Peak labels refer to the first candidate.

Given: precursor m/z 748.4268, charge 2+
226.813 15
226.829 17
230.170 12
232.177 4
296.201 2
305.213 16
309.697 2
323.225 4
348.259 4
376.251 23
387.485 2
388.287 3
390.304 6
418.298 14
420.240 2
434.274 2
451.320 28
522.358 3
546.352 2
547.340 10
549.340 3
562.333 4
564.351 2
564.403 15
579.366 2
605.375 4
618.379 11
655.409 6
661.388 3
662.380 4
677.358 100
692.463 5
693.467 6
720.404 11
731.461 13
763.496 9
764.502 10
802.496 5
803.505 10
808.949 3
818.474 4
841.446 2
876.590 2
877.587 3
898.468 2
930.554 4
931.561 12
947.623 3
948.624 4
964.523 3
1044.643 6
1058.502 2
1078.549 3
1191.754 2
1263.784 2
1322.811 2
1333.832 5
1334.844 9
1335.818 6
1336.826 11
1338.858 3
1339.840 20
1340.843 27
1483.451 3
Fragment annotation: y1 = 451.320, y3 = 655.409, y4 = 818.474, y6 = 1078.549, b1 = 418.298, b2 = 549.340, b4 = 841.446, b5 = 898.468, a1 = 390.304, tag ion = 305.213
Hits:
- [TMTpro]-IMEYGFK[TMTpro]: fairly high, 90%
Precursor mass error: -0.7 ppm | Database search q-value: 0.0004
Another precursor seems to contribute: [TMTpro]-LEAIAQIK[TMTpro] [z=2] - b2 = 547.340, y2 = 564.403, b3 = 618.379, y3 = 692.463, b4 = 731.461, y4 = 763.496, b5 = 802.496, y5 = 876.590, b6 = 930.554, y6 = 947.623

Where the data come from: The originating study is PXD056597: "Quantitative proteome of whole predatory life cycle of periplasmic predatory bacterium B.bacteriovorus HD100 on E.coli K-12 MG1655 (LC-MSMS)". The sample was obtained from Bdellovibrio bacteriovorus HD100. Experimental condition: strain: HD100 and K-12 MG1655; material: cell pellet; genotype: wild type; medium: Ca/HEPES buffer. Digestion enzyme: trypsin. Acquisition instrument: Orbitrap Fusion Lumos.